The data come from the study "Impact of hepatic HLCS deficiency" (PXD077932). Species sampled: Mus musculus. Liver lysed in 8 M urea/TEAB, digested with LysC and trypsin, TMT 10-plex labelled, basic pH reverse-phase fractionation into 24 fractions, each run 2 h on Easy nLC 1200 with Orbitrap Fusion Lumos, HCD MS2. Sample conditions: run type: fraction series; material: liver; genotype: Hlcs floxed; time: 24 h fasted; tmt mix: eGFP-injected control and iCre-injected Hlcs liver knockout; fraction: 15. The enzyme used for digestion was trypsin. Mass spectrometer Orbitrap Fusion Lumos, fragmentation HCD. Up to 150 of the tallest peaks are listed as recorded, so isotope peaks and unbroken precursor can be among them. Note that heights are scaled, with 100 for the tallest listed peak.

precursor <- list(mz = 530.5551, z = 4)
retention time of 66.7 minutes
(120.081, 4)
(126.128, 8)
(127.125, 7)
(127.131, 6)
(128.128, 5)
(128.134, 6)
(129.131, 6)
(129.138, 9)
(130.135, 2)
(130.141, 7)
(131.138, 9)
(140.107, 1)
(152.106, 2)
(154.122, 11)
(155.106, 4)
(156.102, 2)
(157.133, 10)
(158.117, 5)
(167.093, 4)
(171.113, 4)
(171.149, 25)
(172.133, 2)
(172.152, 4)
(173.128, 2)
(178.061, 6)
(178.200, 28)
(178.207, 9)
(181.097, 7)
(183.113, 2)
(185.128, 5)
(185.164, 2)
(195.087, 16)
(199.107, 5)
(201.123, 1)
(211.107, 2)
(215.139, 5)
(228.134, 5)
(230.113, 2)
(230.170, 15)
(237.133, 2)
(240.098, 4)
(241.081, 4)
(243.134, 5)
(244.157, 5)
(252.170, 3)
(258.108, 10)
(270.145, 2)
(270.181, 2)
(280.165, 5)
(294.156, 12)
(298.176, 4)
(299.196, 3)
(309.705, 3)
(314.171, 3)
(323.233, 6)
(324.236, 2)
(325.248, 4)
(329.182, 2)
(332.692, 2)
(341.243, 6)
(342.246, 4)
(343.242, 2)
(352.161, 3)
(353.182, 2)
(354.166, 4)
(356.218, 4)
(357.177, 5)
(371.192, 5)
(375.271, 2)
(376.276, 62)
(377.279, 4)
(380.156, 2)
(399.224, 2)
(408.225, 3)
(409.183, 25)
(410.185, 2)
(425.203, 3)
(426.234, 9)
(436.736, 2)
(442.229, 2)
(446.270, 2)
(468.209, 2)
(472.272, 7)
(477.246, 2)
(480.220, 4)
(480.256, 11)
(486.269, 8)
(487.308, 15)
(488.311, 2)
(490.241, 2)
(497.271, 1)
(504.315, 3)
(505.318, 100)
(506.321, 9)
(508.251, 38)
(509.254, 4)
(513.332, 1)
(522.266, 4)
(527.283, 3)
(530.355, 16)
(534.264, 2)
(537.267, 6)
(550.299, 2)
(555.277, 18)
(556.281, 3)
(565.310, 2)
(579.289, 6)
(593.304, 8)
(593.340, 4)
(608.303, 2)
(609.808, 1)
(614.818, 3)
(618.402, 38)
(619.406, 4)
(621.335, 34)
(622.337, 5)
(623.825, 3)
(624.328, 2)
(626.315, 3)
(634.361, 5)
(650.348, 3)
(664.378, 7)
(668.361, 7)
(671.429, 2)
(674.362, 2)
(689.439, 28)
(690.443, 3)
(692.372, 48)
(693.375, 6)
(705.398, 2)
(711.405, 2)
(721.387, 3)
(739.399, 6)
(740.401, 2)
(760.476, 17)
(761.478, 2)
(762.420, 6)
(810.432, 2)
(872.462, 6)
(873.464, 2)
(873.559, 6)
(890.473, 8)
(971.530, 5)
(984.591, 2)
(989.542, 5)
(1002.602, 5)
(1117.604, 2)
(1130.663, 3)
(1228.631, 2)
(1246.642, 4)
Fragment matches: 376.276 is y1 +K(+229.16), 505.318 is y2 +E, 618.402 is y3 +L, 309.705 is y3^2, 689.439 is y4 +A, 760.476 is y5 +A, 873.559 is y6 +L, 1002.602 is y7 +E, 1130.663 is y8 +Q, 195.087 is b2 +GH, 294.156 is b3 +V, 409.183 is b4 +D, 508.251 is b5 +V, 621.335 is b6 +L, 692.372 is b7 +A, 890.473 is b9 +PT, 989.542 is b10 +V, 1117.604 is b11 +Q, 1246.642 is b12 +E, 623.825 is b12^2, 872.462 is b17^2, 487.308 is y2-H2O, 244.157 is y2-H2O^2, 671.429 is y4-H2O, 984.591 is y7-H2O, 490.241 is b5-H2O, 674.362 is b7-H2O, 436.736 is b9-H2O^2, 971.530 is b10-H2O, 486.269 is b10-H2O^2, 550.299 is b11-H2O^2, 1228.631 is b12-H2O, 614.818 is b12-H2O^2, 167.093 is a2, 480.256 is a5, 593.340 is a6, 664.378 is a7, 157.133 is int LA-CO, 171.113 is int PT-CO, 173.128 is int TV-CO, 181.097 is int PT-H2O, 183.113 is int TV-H2O, 185.128 is int LA, 199.107 is int PT, 201.123 is int TV, 215.139 is int EL-CO, 228.134 is int VQ, 230.113 is int QE-CO, 237.133 is int HV, 240.098 is int QE-H2O, 243.134 is int EL, 258.108 is int QE, 270.145 is int APT, 280.165 is int PTV-H2O, 298.176 is int PTV, 314.171 is int VDV, 329.182 is int TVQ, 352.161 is int HVD, 353.182 is int QEL-H2O, 357.177 is int VQE, 371.192 is int QEL, 399.224 is int DVLA, 426.234 is int PTVQ, 442.229 is int QELA, 555.277 is int PTVQE, 668.361 is int PTVQEL, 230.170 is intact tag, 126.128 is tag reporter, 127.125 is tag reporter, 127.131 is tag reporter, 128.128 is tag reporter, 128.134 is tag reporter, 129.131 is tag reporter, 129.138 is tag reporter, 130.135 is tag reporter, 130.141 is tag reporter, 131.138 is tag reporter, 377.279 is y1+i, 410.185 is b4+i, 488.311 is y2-H2O+i, 506.321 is y2+i, 509.254 is b5+i, 556.281 is int PTVQE+i, 619.406 is y3+i, 622.337 is b6+i, 624.328 is b12^2+i, 690.443 is y4+i, 693.375 is b7+i, 761.478 is y5+i
Possible sequences:
1. GHVDVLAPTVQELAALEK(+229.16) (firm, 99%)
Chemical formula: C92[13C]4H160N23[15N]O29
Calculated monoisotopic mass: 2118.1888 Da
Organism: Mus musculus
Measured neutral mass: 2118.191 Da
Order taken from the database: G1-H2, P8-T9